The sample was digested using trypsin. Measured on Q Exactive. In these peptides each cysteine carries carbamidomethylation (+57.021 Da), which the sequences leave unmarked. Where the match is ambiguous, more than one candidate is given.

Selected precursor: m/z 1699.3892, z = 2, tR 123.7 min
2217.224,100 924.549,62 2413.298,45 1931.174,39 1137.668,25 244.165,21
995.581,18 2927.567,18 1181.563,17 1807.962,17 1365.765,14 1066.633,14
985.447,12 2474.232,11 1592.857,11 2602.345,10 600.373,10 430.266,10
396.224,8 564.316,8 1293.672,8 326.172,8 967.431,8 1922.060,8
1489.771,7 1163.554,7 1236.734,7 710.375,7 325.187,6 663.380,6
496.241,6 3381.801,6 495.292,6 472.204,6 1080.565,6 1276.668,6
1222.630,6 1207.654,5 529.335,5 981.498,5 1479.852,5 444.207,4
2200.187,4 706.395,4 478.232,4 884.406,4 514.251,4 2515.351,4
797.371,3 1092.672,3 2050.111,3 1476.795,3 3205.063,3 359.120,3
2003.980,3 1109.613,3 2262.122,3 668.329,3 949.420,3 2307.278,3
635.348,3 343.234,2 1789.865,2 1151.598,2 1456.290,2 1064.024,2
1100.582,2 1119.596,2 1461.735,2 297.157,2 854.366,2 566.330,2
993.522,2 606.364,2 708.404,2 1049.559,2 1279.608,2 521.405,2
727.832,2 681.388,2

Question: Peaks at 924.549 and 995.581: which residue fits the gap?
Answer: The difference is 71.032, which corresponds to alanine (A), residue mass 71.037.

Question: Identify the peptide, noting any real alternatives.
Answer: GGEDLPLDSTPVPAQLSQNLEVAAAPQVAVSVPK
Match confidence: 0.99

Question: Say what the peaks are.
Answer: y22 at 2217.224 | y9 at 924.549 | y12 at 1137.668 | y2 at 244.165 | y10 at 995.581 | b12 at 1181.563 | y14 at 1365.765 | y11 at 1066.633 | b10 at 985.447 | b25 at 2474.232 | y6 at 600.373 | y4 at 430.266 | int. VPAQ at 396.224 | int. DLP at 326.172 | b10-H2O at 967.431 | b12-H2O at 1163.554 | y13 at 1236.734 | int. PQV at 325.187 | int. PQVAV at 495.292 | b5 at 472.204 | y5 at 529.335 | a5 at 444.207 | y22-NH3 at 2200.187 | b9 at 884.406 | int. PLDST at 514.251 | b8 at 797.371 | b4 at 359.120 | y3 at 343.234 | int. PAQ at 297.157 | int. PVPAQL at 606.364

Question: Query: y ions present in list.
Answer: y2, y3, y4, y5, y6, y9, y10, y11, y12, y13, y14 and y22.

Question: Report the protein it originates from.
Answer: Eukaryotic translation initiation factor 4 gamma 1 (Eif4g1, D3ZU13), residues 482 to 515 (other genes whose proteins hold it: 1).

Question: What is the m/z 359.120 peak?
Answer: At m/z 359.120: b4, corresponding to the first 4 residues (GGED), charge 1+.

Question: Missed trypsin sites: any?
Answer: Count: 0.